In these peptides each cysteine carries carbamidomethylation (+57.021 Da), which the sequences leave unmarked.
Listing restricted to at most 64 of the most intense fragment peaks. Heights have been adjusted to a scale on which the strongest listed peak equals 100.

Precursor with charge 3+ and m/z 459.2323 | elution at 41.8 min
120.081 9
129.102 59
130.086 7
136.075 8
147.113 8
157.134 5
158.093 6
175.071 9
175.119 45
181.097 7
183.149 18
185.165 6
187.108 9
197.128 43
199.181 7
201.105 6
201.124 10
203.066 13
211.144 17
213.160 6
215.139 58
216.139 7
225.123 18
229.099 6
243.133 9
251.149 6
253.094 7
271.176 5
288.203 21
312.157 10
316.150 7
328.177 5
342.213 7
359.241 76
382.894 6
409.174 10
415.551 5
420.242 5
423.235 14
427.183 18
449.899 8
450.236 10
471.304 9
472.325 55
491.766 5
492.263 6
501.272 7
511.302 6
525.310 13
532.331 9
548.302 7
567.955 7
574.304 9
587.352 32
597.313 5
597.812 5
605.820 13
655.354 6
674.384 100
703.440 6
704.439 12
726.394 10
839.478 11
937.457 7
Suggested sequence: MPPLIADS[+79.9663]PKAR
Confidence: 90%
Precursor mass error: +1.4 ppm
Explained intensity: 15%
Cleavages seen: 5 of 11
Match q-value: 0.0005
Taxon: Mus musculus
Residues the ladder does not order: P3-L4, I5-S8, P9-A11
Peaks accounted for: [(175.12, "y1"), (525.31, "y10-H3PO4++"), (839.48, "y8-H3PO4"), (726.39, "y7-H3PO4"), (471.30, "y4"), (574.30, "y10++"), (937.46, "y8"), (201.11, "a2"), (229.10, "b2"), (655.35, "y6-H3PO4"), (158.09, "y1-NH3"), (328.18, "y6-H3PO4++"), (415.55, "y11+++"), (420.24, "y8-H3PO4++")]
Probable second peptide in the scan: ELSDIALR, 2+, precursor 458.76. Ions: b2 243.13, y2 288.20, y3 359.24, y4 472.33, y5 587.35, y6 674.38

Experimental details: Taxon: Mus musculus. Conditions of this sample: strain: C57; material: sensorimotor cortex homogenate; treatment: monomeric alpha-synuclein (control); time: 3 months post-injection; extract: phosphopeptide enrichment (PolyMAC). Enzymatic digestion was performed using trypsin. Acquired on Orbitrap Fusion Lumos with HCD.